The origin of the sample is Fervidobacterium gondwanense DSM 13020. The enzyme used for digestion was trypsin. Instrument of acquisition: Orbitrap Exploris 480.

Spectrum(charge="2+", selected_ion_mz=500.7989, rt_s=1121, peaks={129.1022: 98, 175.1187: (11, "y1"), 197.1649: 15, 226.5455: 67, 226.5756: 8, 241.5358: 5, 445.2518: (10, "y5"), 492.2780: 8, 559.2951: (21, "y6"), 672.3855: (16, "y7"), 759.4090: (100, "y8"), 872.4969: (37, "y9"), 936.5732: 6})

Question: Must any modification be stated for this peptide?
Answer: None.

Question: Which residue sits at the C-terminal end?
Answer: Arginine [R].

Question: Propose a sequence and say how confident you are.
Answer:
  KISLNGAAAR: 0.99

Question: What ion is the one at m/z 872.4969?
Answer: m/z 872.4969: y9, the last 9 residues (ISLNGAAAR), charge 1+.